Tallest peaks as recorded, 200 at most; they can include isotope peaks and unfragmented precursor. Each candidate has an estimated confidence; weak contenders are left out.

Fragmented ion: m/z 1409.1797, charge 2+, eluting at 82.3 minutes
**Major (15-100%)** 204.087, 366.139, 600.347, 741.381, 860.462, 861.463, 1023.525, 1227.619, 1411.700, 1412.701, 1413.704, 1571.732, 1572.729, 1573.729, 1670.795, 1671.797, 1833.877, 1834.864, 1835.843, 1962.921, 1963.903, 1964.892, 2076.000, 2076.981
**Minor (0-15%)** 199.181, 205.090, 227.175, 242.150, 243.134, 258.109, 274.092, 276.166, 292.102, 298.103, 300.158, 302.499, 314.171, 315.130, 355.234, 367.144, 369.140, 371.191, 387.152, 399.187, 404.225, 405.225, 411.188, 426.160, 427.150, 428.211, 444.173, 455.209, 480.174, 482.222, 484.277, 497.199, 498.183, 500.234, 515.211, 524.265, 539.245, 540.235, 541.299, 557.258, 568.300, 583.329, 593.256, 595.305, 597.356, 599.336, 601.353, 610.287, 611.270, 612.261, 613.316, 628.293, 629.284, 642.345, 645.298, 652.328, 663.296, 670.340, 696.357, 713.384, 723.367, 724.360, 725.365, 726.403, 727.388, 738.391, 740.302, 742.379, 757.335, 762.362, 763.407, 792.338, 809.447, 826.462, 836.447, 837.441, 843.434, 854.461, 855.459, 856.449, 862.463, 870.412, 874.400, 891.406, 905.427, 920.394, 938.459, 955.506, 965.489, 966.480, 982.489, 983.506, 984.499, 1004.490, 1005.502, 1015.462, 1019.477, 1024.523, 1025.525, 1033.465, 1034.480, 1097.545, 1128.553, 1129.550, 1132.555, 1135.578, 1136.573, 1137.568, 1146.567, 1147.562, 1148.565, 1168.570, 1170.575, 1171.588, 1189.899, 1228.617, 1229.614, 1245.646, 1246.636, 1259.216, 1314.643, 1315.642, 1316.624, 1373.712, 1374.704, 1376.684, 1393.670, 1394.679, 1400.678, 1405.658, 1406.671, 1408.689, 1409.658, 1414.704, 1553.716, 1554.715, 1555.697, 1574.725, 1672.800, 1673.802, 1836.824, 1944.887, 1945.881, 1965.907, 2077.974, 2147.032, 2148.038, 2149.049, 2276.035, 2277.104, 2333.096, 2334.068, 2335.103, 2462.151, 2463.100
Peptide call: LLQEGQ[Deamidated]ALEYVC[Carbamidomethyl]PSGFYPYPVQTR as its M+1 isotope, probability 90%
Modified residues: deamidation on Q6 and carbamidomethylation on C12
Chemical formula: C129H190N30O39S
Calculated monoisotopic mass: 2815.3527 Da
Bond coverage: 19 of 23
Residues the ladder does not order: G15-F16, P20-V21, T23-R24
Peak annotations:
276.166: y2
404.225: y3
600.347: y5
763.407: y6
860.462: y7
1023.525: y8
1227.619: y10
1314.643: y11
1411.700: y12
1571.732: y13
1670.795: y14
1833.877: y15
1962.921: y16
2076.000: y17
2147.032: y18
2333.096: y20
2462.151: y21
227.175: b2
355.234: b3
484.277: b4
541.299: b5
670.340: b6
741.381: b7
854.461: b8
983.506: b9
1146.567: b10
1245.646: b11
1405.658: b12
843.434: y7-NH3
1394.679: y12-NH3
1553.716: y13-H2O
1554.715: y13-NH3
1944.887: y16-H2O
1945.881: y16-NH3
524.265: b5-NH3
652.328: b6-H2O
723.367: b7-H2O
724.360: b7-NH3
836.447: b8-H2O
965.489: b9-H2O
966.480: b9-NH3
1128.553: b10-H2O
199.181: a2
642.345: a6
713.384: a7
826.462: a8
955.506: a9
1408.689: p^2+
242.150: internal-LQ
243.134: internal-LE
258.109: internal-QE
314.171: internal-Q[Deamidated]AL
315.130: internal-QEG
371.191: internal-LQE
387.152: internal-EGQ[Deamidated]A
428.211: internal-LQEG
444.173: internal-QEGQ[Deamidated]
405.225: y3 M+1
601.353: y5 M+1
725.365: b7-NH3 M+1
742.379: b7 M+1
855.459: b8 M+1
861.463: y7 M+1
862.463: y7 M+2
1024.523: y8 M+1
1025.525: y8 M+2
1129.550: b10-H2O M+1
1147.562: b10 M+1
1148.565: b10 M+2
1228.617: y10 M+1
1229.614: y10 M+2
1315.642: y11 M+1
1406.671: b12 M+1
1412.701: y12 M+1
1413.704: y12 M+2
1414.704: y12 M+3
1572.729: y13 M+1
1573.729: y13 M+2
1574.725: y13 M+3
1671.797: y14 M+1
1672.800: y14 M+2
1673.802: y14 M+3
2148.038: y18 M+1
2149.049: y18 M+2

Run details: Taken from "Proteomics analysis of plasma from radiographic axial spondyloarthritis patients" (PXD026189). Sample: Homo sapiens. Sample details: material: depleted plasma; treatment: adalimumab; clinical group: axial spondyloarthritis, responder. The protease here was trypsin. Acquisition was done on Q Exactive HF.